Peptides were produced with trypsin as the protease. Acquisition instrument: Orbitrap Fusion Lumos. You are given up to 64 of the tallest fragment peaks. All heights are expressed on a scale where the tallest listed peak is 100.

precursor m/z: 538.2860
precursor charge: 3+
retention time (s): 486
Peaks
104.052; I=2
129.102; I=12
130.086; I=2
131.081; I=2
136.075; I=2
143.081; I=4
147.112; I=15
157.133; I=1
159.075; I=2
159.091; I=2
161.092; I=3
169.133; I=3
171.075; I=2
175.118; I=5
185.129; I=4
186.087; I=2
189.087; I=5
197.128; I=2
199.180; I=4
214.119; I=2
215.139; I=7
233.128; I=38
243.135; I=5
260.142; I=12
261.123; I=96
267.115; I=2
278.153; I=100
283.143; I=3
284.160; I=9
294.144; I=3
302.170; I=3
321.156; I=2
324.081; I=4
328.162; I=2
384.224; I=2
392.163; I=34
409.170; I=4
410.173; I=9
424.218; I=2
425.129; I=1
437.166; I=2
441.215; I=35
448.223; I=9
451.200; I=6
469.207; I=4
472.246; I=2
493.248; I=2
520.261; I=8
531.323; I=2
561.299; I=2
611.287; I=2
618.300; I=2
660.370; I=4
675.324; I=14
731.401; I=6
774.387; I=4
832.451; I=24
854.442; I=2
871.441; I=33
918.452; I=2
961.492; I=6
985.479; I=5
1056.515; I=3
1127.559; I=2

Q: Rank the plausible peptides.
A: TSIIAAANPVGGHYNK - near certain, 99%

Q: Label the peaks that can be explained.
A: y(1) at 147.112, y(2)++ at 131.081, y(3) at 424.218, y(5) at 618.300, y(6) at 675.324, y(7) at 774.387, y(8) at 871.441, y(9) at 985.479, y(9)++ at 493.248, y(10) at 1056.515, y(11) at 1127.559, b(2) at 189.087, b(3) at 302.170, y(1)-H2O at 129.102, y(1)-NH3 at 130.086, b(2)-H2O at 171.075, b(3)-H2O at 284.160, a(2) at 161.092, imm. Y at 136.075